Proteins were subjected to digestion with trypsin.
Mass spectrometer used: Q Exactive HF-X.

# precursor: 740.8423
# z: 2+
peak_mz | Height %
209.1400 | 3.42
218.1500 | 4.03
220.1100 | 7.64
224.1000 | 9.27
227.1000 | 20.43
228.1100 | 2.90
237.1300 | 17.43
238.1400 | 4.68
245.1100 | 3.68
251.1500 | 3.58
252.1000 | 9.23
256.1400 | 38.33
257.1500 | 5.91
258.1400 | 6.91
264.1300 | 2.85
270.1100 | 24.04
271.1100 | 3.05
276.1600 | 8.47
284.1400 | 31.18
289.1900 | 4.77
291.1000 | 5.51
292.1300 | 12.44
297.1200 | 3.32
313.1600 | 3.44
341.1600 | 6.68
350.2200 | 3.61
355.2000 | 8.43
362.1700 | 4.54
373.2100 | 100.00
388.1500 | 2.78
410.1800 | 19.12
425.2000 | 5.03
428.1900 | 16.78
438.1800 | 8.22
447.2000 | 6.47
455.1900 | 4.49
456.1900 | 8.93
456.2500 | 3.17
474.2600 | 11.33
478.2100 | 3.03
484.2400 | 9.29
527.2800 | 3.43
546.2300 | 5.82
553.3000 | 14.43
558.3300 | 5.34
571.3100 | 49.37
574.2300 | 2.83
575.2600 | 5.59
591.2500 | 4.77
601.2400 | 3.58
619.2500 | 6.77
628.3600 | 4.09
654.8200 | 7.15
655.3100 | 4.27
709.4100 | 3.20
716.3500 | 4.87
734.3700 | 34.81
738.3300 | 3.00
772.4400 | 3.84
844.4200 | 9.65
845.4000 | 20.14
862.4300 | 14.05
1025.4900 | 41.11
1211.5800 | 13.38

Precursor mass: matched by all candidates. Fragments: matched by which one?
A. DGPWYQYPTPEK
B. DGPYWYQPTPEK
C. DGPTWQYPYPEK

A fits best. b and y ions with a match: 12 for A, 9 for B and 5 for C.

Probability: 99%
Fragment ions:
252.1000 → b_3-H2O
258.1400 → y_2-H2O
270.1100 → b_3
276.1600 → y_2
284.1400 → int(PW)
292.1300 → int(YQ)
341.1600 → int(GPW)
355.2000 → y_3-H2O
362.1700 → int(YPT)
373.2100 → y_3
438.1800 → b_4-H2O
456.1900 → b_4
456.2500 → y_4-H2O
474.2600 → y_4
478.2100 → int(WYQ)
553.3000 → y_5-H2O
571.3100 → y_5
575.2600 → int(PWYQ)
601.2400 → b_5-H2O
619.2500 → b_5
654.8200 → y_10^2+
716.3500 → y_6-H2O
734.3700 → y_6
738.3300 → int(PWYQY)
844.4200 → y_7-H2O
845.4000 → y_7-NH3
862.4300 → y_7
1025.4900 → y_8
1211.5800 → y_9